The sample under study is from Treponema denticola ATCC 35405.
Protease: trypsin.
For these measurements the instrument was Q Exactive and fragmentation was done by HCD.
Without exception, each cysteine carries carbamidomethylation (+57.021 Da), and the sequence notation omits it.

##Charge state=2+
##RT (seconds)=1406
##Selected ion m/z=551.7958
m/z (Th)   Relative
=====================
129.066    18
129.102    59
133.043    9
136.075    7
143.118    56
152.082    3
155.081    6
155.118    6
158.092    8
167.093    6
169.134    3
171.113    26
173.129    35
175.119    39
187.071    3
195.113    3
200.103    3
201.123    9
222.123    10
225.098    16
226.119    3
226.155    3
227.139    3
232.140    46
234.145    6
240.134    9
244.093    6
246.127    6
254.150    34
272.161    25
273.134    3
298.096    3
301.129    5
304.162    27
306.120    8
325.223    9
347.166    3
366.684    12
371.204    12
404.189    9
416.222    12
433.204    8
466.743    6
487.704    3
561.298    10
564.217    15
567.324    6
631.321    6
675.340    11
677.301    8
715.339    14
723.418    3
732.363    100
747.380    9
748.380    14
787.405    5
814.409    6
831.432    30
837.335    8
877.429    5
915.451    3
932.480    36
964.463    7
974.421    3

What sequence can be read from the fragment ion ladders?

The precursor, m/z 551.7958 with charge state 2+, has neutral mass 1101.577 Da.

y series, read from the C-terminus, beginning at water plus a proton (19.018):
y1 175.119: +156.101 = R
y2 304.162: +129.043 = E
y3 433.204: +129.042 = E
y4 561.298: +128.094 = K
y5 675.340: +114.042 = N
y6 732.363: +57.023 = G
y7 831.432: +99.069 = V
y8 932.480: +101.048 = T
The last y ion falls 170.10 short of MH+, which corresponds to a gap that may be A + V, or G + L/I (this step gives no order)

b ladder, starting at 1.007 for a proton, read from the N-terminus:
b2 171.113: +170.106 = a gap that may be A + V, or G + L/I (this step gives no order)
b3 272.161: +101.048 = T

Partial sequence: {170.106}TVGNKEER.

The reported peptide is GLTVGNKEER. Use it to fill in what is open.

Gap 170.106 -> GL (170.106)
The whole peptide comes to 1101.578 Da, against 1101.577 measured.

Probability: 99%
Fragment ions:
m/z 175.119: y1+
m/z 304.162: y2+
m/z 433.204: y3+
m/z 561.298: y4+
m/z 675.340: y5+
m/z 732.363: y6+
m/z 366.684: y6++
m/z 831.432: y7+
m/z 416.222: y7++
m/z 932.480: y8+
m/z 466.743: y8++
m/z 171.113: b2+
m/z 272.161: b3+
m/z 158.092: y1-NH3+
m/z 715.339: y6-NH3+
m/z 814.409: y7-NH3+
m/z 915.451: y8-NH3+
m/z 254.150: b3-H2O+
m/z 143.118: a2+
m/z 173.129: int(TV-CO)
m/z 201.123: int(TV)